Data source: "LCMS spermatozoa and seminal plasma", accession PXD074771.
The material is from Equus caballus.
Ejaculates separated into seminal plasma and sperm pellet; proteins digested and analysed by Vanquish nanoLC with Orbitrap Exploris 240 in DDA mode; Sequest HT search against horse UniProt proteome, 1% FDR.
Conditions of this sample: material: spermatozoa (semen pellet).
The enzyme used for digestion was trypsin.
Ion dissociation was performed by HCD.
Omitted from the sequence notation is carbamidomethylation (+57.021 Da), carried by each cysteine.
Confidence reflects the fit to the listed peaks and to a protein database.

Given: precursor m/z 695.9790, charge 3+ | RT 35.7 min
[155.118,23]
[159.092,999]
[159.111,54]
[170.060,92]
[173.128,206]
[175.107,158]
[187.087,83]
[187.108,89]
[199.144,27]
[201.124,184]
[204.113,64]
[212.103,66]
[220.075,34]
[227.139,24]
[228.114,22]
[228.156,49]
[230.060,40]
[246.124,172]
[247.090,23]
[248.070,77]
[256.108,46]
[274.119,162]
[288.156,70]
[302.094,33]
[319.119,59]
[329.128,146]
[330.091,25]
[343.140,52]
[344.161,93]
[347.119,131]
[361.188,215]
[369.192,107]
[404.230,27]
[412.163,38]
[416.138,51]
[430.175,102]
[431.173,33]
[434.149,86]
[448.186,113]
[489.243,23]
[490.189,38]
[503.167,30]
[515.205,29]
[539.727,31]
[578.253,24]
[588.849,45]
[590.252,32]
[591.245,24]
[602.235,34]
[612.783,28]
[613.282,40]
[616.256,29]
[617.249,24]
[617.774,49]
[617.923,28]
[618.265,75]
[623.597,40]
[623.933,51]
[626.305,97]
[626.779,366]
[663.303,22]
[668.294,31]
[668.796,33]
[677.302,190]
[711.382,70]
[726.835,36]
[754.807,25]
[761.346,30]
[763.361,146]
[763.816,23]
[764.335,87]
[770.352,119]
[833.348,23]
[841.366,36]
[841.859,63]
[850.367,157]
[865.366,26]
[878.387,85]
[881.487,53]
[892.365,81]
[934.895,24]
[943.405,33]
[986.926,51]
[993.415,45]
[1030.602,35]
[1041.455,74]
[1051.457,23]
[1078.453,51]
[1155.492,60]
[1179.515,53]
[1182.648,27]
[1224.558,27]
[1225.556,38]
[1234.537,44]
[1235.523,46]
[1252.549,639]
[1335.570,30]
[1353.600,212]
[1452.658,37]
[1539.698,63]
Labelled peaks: none
Hits: unassigned
Neutral mass: 2084.915 Da